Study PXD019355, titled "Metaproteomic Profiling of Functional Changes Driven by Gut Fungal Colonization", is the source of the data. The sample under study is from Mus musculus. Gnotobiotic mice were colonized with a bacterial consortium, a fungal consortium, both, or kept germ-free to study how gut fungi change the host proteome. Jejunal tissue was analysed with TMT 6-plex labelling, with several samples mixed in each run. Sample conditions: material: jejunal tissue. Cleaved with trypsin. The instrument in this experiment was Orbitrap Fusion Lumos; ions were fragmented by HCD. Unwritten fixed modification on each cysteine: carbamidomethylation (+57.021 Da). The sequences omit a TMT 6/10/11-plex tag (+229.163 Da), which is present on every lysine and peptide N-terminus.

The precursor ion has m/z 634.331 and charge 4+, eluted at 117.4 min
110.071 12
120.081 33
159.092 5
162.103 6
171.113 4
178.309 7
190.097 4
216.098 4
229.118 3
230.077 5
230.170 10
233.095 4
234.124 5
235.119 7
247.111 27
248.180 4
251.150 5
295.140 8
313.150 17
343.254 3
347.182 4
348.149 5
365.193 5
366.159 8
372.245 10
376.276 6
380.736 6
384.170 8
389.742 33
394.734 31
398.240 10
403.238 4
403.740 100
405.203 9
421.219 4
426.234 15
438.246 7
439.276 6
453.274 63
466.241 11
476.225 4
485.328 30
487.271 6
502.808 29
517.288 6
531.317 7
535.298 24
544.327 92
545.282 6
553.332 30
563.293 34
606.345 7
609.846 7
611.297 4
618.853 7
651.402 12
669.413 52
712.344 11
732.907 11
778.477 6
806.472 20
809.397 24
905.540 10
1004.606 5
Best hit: AALPSHVVTMLDNFPTNLHPM
Confidence: 0.99
Modified residues: only the fixed ones | Molecular formula: C111[13C]4H181N28[15N]O31S2 | Monoisotopic mass: 2533.3024 Da | Bonds covered: 14 of 20 | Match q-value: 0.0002 | Protein: Citrate synthase, mitochondrial (Cs, Q9CZU6) | Residues: 145-165 | Species: Mus musculus | Neutral mass: 2533.295 Da | Specificity: one end was not made by the enzyme | Order not shown by the fragments: A1-A2, P4-S5, L11-D12, N13-F14, N17-L18, P20-M21
Fragment ions:
247.111  y2
384.170  y3
611.297  y5
712.344  y6
809.397  y7
405.203  y7++
372.245  b2
485.328  b3
669.413  b5
806.472  b6
403.740  b6++
905.540  b7
453.274  b7++
1004.606  b8
502.808  b8++
553.332  b9++
618.853  b10++
732.907  b12++
366.159  y3-H2O
651.402  b5-H2O
394.734  b6-H2O++
544.327  b9-H2O++
609.846  b10-H2O++
778.477  a6
216.098  internal TN
229.118  internal LD
230.077  internal DN
233.095  internal TM
235.119  internal HP
251.150  internal LH
295.140  internal PTN-H2O
313.150  internal PTN
365.193  internal NLH
421.219  internal PSHV
426.234  internal PTNL
466.241  internal TNLH
563.293  internal PTNLH
110.071  imm(H)
120.081  imm(F)
230.170  intact tag